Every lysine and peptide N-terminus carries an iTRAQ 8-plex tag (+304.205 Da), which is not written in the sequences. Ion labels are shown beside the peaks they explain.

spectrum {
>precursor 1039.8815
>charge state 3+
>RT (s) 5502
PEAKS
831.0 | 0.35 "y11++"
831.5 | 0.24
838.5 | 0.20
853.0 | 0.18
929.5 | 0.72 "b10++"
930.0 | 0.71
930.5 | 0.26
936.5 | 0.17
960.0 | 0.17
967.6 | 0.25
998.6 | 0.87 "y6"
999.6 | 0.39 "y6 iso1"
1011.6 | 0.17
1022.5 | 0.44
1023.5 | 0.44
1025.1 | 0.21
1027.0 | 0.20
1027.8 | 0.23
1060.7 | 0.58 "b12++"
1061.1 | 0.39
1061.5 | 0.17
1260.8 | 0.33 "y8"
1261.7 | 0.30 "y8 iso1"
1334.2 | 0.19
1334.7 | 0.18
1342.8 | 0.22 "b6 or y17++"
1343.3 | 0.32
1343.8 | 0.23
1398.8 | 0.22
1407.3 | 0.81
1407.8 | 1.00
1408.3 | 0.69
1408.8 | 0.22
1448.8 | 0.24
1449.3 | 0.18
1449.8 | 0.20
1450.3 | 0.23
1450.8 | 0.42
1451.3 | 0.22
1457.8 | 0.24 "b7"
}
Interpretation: EALEYKDREDYVPYTGEK [0.90]
Theoretical neutral mass: 3116.6434 Da | Explained intensity: 29% | Cleavages seen: 3 of 17 | From protein: Tropomodulin 3 (Tmod3, F7F0R0) | Observed mass: 3116.623 Da

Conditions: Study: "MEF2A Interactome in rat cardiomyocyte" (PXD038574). organism=Rattus norvegicus. Experimental condition: strain: Sprague Dawley; material: primary neonatal cardiomyocytes; treatment: anti-Flag immunoprecipitation; medium: DMEM/F12 with 10% fetal bovine serum; mixed conditions: 3 Flag-MEF2A transfected and 3 non-transfected control IPs. Digestion was done with trypsin. Acquisition details: instrument Orbitrap Fusion, fragmentation CID. Fragment tolerance: 0.5 m/z.